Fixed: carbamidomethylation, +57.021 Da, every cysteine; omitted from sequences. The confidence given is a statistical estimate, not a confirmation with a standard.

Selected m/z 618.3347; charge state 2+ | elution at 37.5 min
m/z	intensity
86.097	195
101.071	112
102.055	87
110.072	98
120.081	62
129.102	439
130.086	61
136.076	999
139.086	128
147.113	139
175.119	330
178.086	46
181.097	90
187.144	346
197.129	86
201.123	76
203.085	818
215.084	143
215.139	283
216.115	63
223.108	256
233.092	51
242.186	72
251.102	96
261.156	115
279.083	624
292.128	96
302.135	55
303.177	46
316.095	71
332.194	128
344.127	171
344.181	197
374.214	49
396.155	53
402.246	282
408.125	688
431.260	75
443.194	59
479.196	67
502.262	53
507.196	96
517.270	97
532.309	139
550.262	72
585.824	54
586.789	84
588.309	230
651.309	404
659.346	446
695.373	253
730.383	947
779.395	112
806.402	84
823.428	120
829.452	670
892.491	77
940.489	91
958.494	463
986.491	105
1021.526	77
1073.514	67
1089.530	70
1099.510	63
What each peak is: 86.10 (L/I immonium), 102.06 (E immonium), 136.08 (Y immonium), 175.12 (y1), 187.14 (a2), 197.13 (b2-H2O), 215.14 (b2), 344.18 (b3), 502.26 (y8-H2O++), 651.31 (y5), 892.49 (y7), 1021.53 (y8)
Sequence: TLELKPTYDR
How sure: secure, 99%
Modifications: none; Chemical formula: C55H90N14O18; Theoretical neutral mass: 1234.6558 Da; Precursor error: -0.7 ppm; Explained intensity: 25%; Bonds covered: 4 of 9; Protein: Interferon induced protein with tetratricopeptide repeats 1B like 2 (Ifit1bl2, Q3U687); Protein positions: 326-335; Species: Mus musculus
Likely co-fragmented peptide: M(ox)MEVAAADVQR (2+, m/z 618.79): 279.08 (b2), 303.18 (y2), 402.25 (y3), 408.13 (b3), 507.20 (b4), 517.27 (y4), 588.31 (y5), 659.35 (y6), 730.38 (y7), 829.45 (y8), 958.49 (y9), 1089.53 (y10)

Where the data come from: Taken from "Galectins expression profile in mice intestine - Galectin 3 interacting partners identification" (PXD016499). The sample derives from Mus musculus. Jejunum enterocyte lysates (Triton X-100/NP40); lactose-agarose pull-down with on-bead trypsin/LysC digestion, or Gal3-His Ni-NTA pull-down, SDS-PAGE band, in-gel digestion, StageTip desalting; nanoLC-MS/MS on Q Exactive HF-X or Orbitrap Fusion. Experimental condition: strain: C57BL/6; material: jejunum enterocytes. The digest was prepared with trypsin. Tandem mass spectra were obtained by HCD.